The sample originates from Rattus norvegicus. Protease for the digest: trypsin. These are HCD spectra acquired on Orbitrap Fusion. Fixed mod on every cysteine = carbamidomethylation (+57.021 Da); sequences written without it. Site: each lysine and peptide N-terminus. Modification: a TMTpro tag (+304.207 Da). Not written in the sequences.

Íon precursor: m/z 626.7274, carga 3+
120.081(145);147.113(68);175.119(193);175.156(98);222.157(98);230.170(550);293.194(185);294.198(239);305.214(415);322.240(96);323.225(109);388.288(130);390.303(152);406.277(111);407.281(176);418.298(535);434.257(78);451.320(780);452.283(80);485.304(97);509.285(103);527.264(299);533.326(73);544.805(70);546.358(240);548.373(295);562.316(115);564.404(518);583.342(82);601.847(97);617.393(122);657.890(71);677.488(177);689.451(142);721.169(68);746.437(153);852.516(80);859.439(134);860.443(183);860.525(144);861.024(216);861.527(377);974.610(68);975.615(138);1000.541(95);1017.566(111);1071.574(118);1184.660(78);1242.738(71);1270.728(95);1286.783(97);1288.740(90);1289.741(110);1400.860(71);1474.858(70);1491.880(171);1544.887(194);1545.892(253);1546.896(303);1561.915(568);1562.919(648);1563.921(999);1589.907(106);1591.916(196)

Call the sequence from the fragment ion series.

The precursor sits at m/z 626.7274 with charge 3+, so the neutral mass is 1877.160 Da.

y series (read from the C-terminus; start 19.018, water plus a proton):
y1 451.320: +432.302 = K(+304.21)
y2 564.404: +113.084 = L/I
y3 677.488: +113.084 = L/I
What is left from the last y ion to MH+: 1200.68 = residues not identified by this step

b-ion ladder, read starting at the N-terminus, from a single proton (1.007):
b1 418.298: +417.291 = L/I with the terminal +304.21
b2 546.358: +128.060 = Q
b3 617.393: +71.035 = A
b4 746.437: +129.044 = E
b6 1017.566: +271.129 = a mass that would fit D + R

The complement of y 677.488 lies 184.12 from b 1017.566: a mass that would fit A + L/I

Partial sequence: LQAE(271.129 Da)(184.12 Da)LLK. L stands for leucine or isoleucine, which have the same mass.

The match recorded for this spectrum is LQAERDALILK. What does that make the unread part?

The gap of 271.129 is RD, calculated 271.128.
The gap of 184.12 is AL, calculated 184.121.
The whole peptide comes to 1877.160 Da, against 1877.160 measured.

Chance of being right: 99%
Ion assignments: {"y1": 451.320, "y2": 564.404, "y3": 677.488, "b1": 418.298, "b2": 546.358, "b3": 617.393, "b4": 746.437, "b6": 1017.566, "b6++": 509.285, "b7++": 544.805, "b9++": 657.890, "b6-NH3": 1000.541, "b7-NH3": 1071.574, "b8-NH3": 1184.660, "a1": 390.303, "cleaved tag": 305.214}